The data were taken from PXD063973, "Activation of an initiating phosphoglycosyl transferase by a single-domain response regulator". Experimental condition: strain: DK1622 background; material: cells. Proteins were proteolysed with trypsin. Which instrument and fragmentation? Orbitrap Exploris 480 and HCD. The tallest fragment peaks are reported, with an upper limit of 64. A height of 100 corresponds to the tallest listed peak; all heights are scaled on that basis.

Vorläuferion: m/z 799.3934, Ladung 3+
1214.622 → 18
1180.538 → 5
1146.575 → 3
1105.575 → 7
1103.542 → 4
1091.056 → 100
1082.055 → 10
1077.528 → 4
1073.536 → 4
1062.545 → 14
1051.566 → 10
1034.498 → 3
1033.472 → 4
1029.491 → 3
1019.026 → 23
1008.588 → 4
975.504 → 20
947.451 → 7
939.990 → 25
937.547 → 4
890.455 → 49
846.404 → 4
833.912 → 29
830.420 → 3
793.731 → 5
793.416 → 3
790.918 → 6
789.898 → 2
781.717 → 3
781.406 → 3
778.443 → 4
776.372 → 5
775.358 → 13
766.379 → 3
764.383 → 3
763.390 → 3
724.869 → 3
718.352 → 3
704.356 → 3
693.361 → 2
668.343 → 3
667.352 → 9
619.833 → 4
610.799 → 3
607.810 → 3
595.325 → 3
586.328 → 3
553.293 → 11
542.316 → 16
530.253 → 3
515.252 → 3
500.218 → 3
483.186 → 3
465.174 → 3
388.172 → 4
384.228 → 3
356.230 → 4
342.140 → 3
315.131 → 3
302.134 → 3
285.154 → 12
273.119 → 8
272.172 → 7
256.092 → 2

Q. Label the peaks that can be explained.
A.
ion	m/z
y2 +PR	272.172
y4 +NR	542.316
y9	1105.575
y9^2	553.293
y10^2 +D	610.799
y11^2 +L	667.352
y12^2 +D	724.869
y14^2 +AF	833.912
y15^2 +L	890.455
y16^2 +V	939.990
y17^2 +A	975.504
y18^2 +S	1019.026
y19^2 +S	1062.545
y20^2 +G	1091.056
b3 +SQG	273.119
y20-H2O^2	1082.055
y21-NH3^2	1146.575
b3-NH3	256.092
b4-H2O	342.140
p-NH3^3	793.731

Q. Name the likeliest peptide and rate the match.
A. SQGSSAVLAFDLDSTLFDNRPR
Confidence in the match: good, 90%
Not ruled out: nothing close
Another precursor seems to contribute: GLNVYC[+57.0215]IYVAIGQK, 2+, precursor 799.42. Ions: b3 285.154, b4 384.228, y7 778.443, y9 1051.566, y10 1214.622